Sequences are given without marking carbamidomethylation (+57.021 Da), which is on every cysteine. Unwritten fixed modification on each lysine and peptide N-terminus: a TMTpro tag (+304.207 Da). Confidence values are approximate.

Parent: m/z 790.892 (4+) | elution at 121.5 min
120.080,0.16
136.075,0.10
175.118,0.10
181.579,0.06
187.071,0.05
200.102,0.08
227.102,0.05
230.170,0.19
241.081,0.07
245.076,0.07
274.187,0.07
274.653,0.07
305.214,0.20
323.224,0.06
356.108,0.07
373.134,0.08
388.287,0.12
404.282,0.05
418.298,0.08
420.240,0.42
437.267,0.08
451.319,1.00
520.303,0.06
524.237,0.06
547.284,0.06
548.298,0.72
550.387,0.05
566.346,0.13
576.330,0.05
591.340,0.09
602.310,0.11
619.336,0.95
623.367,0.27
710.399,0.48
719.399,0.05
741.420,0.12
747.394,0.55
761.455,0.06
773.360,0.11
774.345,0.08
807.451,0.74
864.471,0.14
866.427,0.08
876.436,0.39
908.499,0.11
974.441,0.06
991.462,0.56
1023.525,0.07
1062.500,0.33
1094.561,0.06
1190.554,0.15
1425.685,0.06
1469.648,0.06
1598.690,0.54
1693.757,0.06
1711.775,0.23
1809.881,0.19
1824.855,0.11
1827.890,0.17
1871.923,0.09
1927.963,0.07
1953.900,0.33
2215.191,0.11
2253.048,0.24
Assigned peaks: y1 +K 451.319 | y2 +D 566.346 | y3 +G 623.367 | y4 +S 710.399 | y5 +P 807.451 | y6 +T 908.499 | y7 +D 1023.525 | y8 +A 1094.561 | y15 1871.923 | b1 +D 420.240 | b2 +Q 548.298 | b3 +A 619.336 | b4 +Q 747.394 | b5 +E 876.436 | b6 +D 991.462 | b7 +A 1062.500 | b8 +Q 1190.554 | b12 1598.690 | b13 +I 1711.775 | b14 +L 1824.855 | b15 +E 1953.900 | b18 +IAD 2253.048 | b3-NH3 602.310 | b6-NH3 974.441 | b13-H2O 1693.757 | a2 520.303 | a3 591.340 | a4 719.399 | internal DA 187.071 | internal QA 200.102 | internal ED 245.076 | internal QED 373.134 | intact tag 305.214
Candidates: {"DQAQEDAQVAAEILEIADTPSGDK + a calcium ion in place of two protons (+37.947 Da) (site open)": "highly likely, 90%"}
Protein match: Annexin A6 (Anxa6, P14824) | Residues: 517-540 | Observed mass: 3159.539 Da

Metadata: Sample organism: Mus musculus. The sample: material: chondrocytes; extract: total protein (unenriched); fraction: 10. Digestion protease: trypsin. Instrument of acquisition: Orbitrap Fusion Lumos.